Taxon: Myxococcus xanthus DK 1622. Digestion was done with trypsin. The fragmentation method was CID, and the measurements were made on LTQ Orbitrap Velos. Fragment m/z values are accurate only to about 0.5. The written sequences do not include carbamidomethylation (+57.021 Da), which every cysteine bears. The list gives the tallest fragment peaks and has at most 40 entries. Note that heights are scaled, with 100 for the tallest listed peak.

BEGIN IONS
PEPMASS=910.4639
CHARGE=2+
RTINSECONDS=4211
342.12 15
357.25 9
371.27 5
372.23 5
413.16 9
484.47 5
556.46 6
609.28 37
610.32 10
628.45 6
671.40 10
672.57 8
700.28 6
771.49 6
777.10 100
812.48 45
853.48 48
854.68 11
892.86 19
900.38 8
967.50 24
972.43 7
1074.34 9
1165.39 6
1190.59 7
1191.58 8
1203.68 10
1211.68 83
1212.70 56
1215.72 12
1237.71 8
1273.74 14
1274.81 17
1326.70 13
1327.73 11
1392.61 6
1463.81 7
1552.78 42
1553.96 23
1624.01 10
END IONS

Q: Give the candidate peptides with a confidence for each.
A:
- PVAPEDPFNPEAQAPIK [99%]

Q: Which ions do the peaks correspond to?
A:
y(3) +PIK: 357.25
y(5) +QA: 556.46
y(8) +PEA: 853.48
y(9)(2+) +N: 484.47
y(11) +PF: 1211.68
y(12) +D: 1326.70
y(14) +PE: 1552.78
y(14)(2+): 777.10
y(15) +A: 1624.01
y(15)(2+): 812.48
b(6): 609.28
b(13): 1392.61
b(14) +A: 1463.81
y(9) or b(9): 967.50
b(6) M+1: 610.32
y(8) M+1: 854.68
y(11) M+1: 1212.70
y(12) M+1: 1327.73
y(14) M+1: 1553.96

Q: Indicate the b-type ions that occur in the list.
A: b6, b13 and b14.